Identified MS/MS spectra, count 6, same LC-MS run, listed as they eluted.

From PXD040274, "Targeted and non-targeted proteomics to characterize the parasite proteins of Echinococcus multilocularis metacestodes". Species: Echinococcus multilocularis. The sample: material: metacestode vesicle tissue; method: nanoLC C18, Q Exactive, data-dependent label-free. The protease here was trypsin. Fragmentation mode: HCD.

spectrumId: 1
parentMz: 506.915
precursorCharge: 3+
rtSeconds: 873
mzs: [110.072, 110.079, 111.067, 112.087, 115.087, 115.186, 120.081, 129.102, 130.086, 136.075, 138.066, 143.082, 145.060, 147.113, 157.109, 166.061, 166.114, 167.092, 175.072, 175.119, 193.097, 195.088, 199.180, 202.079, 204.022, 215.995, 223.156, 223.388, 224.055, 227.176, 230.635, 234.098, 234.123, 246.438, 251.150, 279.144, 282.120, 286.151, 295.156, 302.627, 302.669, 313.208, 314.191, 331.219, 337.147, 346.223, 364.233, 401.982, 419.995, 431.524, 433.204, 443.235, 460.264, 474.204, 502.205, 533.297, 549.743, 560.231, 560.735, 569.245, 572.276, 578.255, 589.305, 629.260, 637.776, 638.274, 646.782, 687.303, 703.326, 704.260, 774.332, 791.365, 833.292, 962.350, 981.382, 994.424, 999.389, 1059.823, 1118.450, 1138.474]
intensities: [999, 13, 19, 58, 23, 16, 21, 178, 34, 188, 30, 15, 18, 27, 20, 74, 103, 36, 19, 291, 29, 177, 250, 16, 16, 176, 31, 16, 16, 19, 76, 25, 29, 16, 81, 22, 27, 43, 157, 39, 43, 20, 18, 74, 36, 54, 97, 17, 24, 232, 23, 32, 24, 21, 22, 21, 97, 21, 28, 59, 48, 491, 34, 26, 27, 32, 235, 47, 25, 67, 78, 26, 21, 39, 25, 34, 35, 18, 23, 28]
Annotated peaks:
110.072  Imm-H
112.087  Imm-R-NH3
136.075  Imm-Y
145.060  int(GS)
157.109  y(1)-H2O
166.114  y(2)++
167.092  int(HG-CO)
175.119  y(1)
195.088  int(HG)
199.180  a(2)
223.156  int(IH-CO)
227.176  b(2)
230.635  y(3)++
251.150  int(IH)
282.120  int(HGS)
286.151  y(4)-H2O++
295.156  y(4)++
313.208  y(2)-H2O
314.191  y(2)-NH3
331.219  y(2)
346.223  b(3)-H2O
364.233  b(3)
431.524  y(11)+++
443.235  y(3)-NH3
460.264  y(3)
549.743  y(9)++
569.245  y(10)-H2O++
572.276  y(4)-NH3
578.255  y(10)++
589.305  y(4)
637.776  y(11)-H2O++
638.274  y(11)-NH3++
646.782  y(11)++
687.303  y(5)-NH3
703.326  y(12)++
774.332  y(6)-NH3
791.365  y(6)
994.424  y(8)-NH3
1138.474  y(10)-NH3
What it could be:
1. IIHGSGYSDEERR (prob. 99%)
Cleavages seen: 9 of 12 | Protein match: Guanine nucleotide-binding protein subunit alpha (EmuJ_000305900, A0A068XV66)

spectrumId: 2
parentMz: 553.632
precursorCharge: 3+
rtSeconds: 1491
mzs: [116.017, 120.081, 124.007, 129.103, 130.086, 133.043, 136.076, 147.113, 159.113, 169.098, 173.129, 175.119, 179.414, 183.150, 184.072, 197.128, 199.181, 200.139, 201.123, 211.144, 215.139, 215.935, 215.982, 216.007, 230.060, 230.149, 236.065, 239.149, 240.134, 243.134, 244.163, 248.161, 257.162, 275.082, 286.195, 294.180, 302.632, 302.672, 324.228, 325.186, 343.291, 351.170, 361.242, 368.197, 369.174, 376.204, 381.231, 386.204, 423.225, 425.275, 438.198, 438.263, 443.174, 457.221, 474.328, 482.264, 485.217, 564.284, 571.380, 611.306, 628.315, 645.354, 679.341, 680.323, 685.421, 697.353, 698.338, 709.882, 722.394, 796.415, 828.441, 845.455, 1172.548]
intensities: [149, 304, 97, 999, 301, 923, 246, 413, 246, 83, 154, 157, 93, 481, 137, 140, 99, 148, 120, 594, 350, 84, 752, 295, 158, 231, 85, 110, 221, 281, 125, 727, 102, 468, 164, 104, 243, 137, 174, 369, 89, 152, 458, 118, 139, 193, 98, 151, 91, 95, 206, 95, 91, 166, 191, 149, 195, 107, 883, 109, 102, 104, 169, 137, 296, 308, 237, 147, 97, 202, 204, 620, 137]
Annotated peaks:
120.081  b(2)-H2O++
129.103  y(1)-H2O
130.086  y(1)-NH3
133.043  Imm-C(cam)
147.113  y(1)
230.149  y(2)-H2O
239.149  b(2)-H2O
240.134  b(2)-NH3
248.161  y(2)
257.162  b(2)
286.195  y(5)++
324.228  int(PII)
325.186  int(NPI)
361.242  y(3)
368.197  b(3)-H2O
369.174  b(3)-NH3
386.204  b(3)
423.225  y(7)++
425.275  int(PIIT)
474.328  y(4)
482.264  b(4)-NH3
485.217  int(C[Carbamidomethyl]NPI)
571.380  y(5)
611.306  b(5)-NH3
685.421  y(6)
697.353  b(6)-H2O
698.338  b(6)-NH3
796.415  b(7)-H2O
828.441  y(7)-NH3
845.455  y(7)
What it could be:
1. QKELESVC[Carbamidomethyl]NPIITK (prob. 99%)
Cleavages seen: 9 of 13 | Protein match: Heat shock 70 kDa protein 4 (EmuJ_001085400, A0A068YEZ5)

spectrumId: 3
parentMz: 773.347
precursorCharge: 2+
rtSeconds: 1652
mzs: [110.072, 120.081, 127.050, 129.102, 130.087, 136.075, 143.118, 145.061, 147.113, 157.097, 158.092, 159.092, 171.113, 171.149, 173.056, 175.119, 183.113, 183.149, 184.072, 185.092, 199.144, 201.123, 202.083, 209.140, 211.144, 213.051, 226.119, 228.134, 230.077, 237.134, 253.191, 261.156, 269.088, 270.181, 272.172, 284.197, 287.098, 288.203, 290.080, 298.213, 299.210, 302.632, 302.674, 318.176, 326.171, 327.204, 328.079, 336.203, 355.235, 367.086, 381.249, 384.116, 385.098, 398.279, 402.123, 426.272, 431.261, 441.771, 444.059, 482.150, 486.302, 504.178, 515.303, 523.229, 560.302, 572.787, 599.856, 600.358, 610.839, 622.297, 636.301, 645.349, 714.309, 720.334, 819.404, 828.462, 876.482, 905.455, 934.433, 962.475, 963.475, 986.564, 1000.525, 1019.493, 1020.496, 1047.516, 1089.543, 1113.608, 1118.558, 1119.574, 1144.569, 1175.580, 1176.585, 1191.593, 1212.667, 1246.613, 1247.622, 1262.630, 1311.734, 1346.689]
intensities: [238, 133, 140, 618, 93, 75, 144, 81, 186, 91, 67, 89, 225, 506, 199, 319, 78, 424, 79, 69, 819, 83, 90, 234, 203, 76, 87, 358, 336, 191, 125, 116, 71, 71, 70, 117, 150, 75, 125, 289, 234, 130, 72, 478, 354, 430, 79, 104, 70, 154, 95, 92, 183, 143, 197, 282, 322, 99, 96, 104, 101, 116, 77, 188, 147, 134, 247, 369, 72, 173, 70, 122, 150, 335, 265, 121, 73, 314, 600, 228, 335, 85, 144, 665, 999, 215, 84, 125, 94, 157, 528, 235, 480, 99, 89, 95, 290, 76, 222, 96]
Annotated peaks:
129.102  y(1)-H2O
130.087  y(1)-NH3
145.061  a(2)
147.113  y(1)
173.056  b(2)
261.156  y(2)
269.088  b(3)-H2O
287.098  b(3)
318.176  y(3)
326.171  int(DPI)
384.116  b(4)-H2O
385.098  b(4)-NH3
402.123  b(4)
431.261  y(4)
482.150  b(5)-NH3
504.178  int(DVC[Carbamidomethyl]E)
560.302  y(5)
572.787  y(10)++
714.309  int(PIDVC[Carbamidomethyl]E)
720.334  y(6)
819.404  y(7)
934.433  y(8)
1047.516  y(9)
1144.569  y(10)
What it could be:
1. GDNDPIDVC[Carbamidomethyl]EIGNK (prob. 99%)
Cleavages seen: 12 of 13 | Protein match: Inorganic pyrophosphatase (EmuJ_000487400, A0A068Y611)
Apparently also in the isolation window: VVVAGVGGPSVVTC[Carbamidomethyl]SR [z=2] - y(1) 175.119, b(2) 199.144, b(3) 298.213, b(5) 426.272, y(4) 523.229, y(5) 622.297, y(8) 905.455, y(9) 962.475, y(10) 1019.493, y(11) 1118.558, y(12) 1175.580, y(13) 1246.613

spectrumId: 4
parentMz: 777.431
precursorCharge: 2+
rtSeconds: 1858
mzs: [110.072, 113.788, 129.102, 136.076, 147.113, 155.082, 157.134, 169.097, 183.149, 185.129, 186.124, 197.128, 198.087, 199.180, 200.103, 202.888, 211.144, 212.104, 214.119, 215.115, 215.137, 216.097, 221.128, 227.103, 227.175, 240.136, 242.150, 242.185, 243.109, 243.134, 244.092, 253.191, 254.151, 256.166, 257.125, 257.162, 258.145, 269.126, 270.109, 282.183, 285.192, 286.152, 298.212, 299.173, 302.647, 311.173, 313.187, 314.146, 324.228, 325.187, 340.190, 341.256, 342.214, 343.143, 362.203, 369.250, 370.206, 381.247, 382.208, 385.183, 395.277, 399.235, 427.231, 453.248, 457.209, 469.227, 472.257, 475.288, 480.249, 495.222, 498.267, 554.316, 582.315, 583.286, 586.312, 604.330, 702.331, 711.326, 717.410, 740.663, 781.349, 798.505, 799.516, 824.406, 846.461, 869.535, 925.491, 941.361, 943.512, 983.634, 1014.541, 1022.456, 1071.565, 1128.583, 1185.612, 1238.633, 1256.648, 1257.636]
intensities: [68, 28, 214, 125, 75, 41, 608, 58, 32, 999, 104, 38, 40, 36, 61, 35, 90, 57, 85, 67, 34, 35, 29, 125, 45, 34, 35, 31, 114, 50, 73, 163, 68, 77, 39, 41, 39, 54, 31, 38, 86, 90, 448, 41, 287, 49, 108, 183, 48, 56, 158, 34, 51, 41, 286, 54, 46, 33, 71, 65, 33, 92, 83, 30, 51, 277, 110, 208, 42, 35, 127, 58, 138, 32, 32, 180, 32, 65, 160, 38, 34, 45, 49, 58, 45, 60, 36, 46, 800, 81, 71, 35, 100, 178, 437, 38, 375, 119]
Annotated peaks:
129.102  y(1)-H2O
147.113  y(1)
157.134  a(2)
169.097  int(AP)
185.129  b(2)
198.087  int(SQ-H2O)
199.180  int(LI-CO)
215.137  int(EI-CO)
216.097  int(SQ)
227.103  int(PE)
227.175  int(LI)
242.150  int(IAG)
243.109  int(AGGG)
243.134  int(EI)
257.162  y(2)-H2O
258.145  y(2)-NH3
298.212  b(3)
299.173  int(IAGG)
340.190  int(PEI)
341.256  a(4)
362.203  y(3)
369.250  b(4)
469.227  int(PEIE)
472.257  y(8)++
475.288  y(4)
582.315  int(PEIEI)
586.312  y(5)-H2O
604.330  y(5)
717.410  y(6)
846.461  y(7)
925.491  y(8)-H2O
943.512  y(8)
1014.541  y(9)
1071.565  y(10)
1128.583  y(11)
1185.612  y(12)
1238.633  y(13)-H2O
1256.648  y(13)
What it could be:
1. ALIAGGGAPEIEISQK (prob. 99%)
Cleavages seen: 13 of 15 | Protein match: T-complex protein 1 subunit delta (EmuJ_000909400, A0A068YGI4)

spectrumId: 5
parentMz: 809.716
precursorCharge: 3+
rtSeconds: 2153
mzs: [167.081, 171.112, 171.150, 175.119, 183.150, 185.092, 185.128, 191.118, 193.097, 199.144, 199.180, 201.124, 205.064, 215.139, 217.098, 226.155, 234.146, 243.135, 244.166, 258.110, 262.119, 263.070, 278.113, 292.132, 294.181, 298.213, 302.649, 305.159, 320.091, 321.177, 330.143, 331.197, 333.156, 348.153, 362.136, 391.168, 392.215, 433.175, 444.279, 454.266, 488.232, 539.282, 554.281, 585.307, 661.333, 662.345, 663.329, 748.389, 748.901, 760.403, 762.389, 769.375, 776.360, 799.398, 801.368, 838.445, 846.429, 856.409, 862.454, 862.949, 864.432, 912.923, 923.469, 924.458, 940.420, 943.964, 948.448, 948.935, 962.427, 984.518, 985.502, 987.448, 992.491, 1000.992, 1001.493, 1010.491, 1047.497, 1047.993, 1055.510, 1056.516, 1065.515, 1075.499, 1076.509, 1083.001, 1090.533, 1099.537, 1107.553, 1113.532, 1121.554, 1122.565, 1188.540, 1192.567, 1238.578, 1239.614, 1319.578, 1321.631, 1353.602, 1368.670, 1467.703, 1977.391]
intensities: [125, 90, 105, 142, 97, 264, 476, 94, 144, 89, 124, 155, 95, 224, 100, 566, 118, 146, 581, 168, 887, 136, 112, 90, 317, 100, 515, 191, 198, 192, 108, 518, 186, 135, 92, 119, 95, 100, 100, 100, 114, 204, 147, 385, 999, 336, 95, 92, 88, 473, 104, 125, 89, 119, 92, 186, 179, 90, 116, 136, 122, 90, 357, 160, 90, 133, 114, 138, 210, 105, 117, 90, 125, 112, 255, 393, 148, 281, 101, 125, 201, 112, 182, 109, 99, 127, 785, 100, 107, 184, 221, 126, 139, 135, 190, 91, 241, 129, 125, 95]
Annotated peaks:
226.155  y(2)-H2O
244.166  y(2)
258.110  int(AGE)
262.119  b(3)
305.159  a(4)
330.143  int(PSY-H2O)
331.197  y(3)
333.156  b(4)
348.153  int(PSY)
444.279  y(4)
454.266  int(PKID)
554.281  y(10)++
585.307  int(PKIDM)
661.333  y(6)
760.403  y(7)
846.429  y(15)++
923.469  y(8)
992.491  y(9)-H2O
1010.491  y(9)
1047.497  y(19)++
1047.993  y(19)++ isotope
1055.510  b(11)-H2O
1056.516  b(11)-NH3
1083.001  y(20)++
1090.533  y(10)-NH3
1107.553  y(10)
1188.540  b(12)
1238.578  y(11)
1319.578  b(13)
1353.602  y(12)
What it could be:
1. GGFAGEDTPKIDMPSYVGC[Carbamidomethyl]ISPK as its M+1 isotope (prob. 90%)
Cleavages seen: 13 of 22

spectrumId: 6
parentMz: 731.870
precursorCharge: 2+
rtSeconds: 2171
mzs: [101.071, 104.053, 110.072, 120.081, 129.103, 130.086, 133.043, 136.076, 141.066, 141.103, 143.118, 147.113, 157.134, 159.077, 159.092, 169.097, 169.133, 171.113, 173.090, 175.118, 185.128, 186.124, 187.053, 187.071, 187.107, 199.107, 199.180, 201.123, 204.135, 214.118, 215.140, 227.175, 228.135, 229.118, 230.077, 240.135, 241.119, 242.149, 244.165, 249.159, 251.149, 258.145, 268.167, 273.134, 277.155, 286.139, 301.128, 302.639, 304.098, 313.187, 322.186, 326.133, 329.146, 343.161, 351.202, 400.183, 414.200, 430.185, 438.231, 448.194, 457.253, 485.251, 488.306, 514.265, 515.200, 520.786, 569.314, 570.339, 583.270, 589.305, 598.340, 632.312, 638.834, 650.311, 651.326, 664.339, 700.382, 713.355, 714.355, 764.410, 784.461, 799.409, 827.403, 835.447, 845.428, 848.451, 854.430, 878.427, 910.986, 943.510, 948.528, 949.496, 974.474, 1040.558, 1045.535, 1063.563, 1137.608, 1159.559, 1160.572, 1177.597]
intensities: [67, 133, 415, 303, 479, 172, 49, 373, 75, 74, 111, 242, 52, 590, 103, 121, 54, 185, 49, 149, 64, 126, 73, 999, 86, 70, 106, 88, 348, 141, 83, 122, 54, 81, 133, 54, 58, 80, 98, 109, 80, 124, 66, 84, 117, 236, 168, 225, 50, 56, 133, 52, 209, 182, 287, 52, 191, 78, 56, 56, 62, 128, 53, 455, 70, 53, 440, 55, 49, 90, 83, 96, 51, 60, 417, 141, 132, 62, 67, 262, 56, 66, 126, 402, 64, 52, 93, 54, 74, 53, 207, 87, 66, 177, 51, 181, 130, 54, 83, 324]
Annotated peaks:
110.072  Imm-H
120.081  Imm-F
129.103  y(1)-H2O
130.086  y(1)-NH3
136.076  Imm-Y
143.118  int(AV-CO)
147.113  y(1)
157.134  int(LA-CO)
159.077  a(2)
171.113  int(AV)
185.128  int(LA)
186.124  y(2)-H2O
187.071  b(2)
187.107  y(2)-NH3
201.123  int(DL-CO)
204.135  y(2)
214.118  int(VN)
229.118  int(DL)
230.077  int(ND)
251.149  int(LH)
258.145  a(3)
273.134  int(HY-CO)
286.139  b(3)
301.128  int(HY)
322.186  int(ALH)
329.146  int(VND)
343.161  int(NDL)
351.202  y(3)
400.183  b(4)
414.200  int(NDLA)
448.194  int(HYF)
485.251  int(ALHY)
514.265  y(4)
589.305  y(10)++
638.834  y(11)++
650.311  b(12)-NH3++
651.326  y(5)
764.410  y(6)
835.447  y(7)
948.528  y(8)
1045.535  y(9)-H2O
1063.563  y(9)
1160.572  y(10)-NH3
1177.597  y(10)
What it could be:
1. DAVNDLALHYFGK (prob. 99%)
Cleavages seen: 11 of 12 | Protein match: T-complex protein 1 subunit delta (EmuJ_000909400, A0A068YGI4)